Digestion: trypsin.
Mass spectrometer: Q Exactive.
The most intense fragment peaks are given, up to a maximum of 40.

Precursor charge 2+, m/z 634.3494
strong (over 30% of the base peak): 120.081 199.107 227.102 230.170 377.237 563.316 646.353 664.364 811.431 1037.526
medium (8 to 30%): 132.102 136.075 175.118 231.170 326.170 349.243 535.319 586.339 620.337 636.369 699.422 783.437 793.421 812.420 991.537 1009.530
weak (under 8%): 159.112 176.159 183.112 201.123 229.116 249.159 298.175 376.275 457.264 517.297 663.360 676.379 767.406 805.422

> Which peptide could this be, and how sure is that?
[TMT6plex]-FWTFPEVL (very high, 99%)

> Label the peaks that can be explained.
120.081 Imm-F
132.102 y1
199.107 int(PE-CO)
201.123 int(EV-CO)
227.102 int(PE)
229.116 int(EV)
230.170 cleaved tag
231.170 y2
326.170 int(PEV)
349.243 a1
377.237 b1
457.264 y4
535.319 a2
563.316 b2
636.369 a3
646.353 b3-H2O
664.364 b3
783.437 a4
793.421 b4-H2O
811.431 b4
1009.530 a6
1037.526 b6

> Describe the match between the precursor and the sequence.
Compared with the calculated m/z (634.3499), the error amounts to -0.7 ppm.

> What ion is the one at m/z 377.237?
mz=377.237; ion=b1; description=the first residue (F), charge 1+

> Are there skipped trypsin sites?
No site was missed.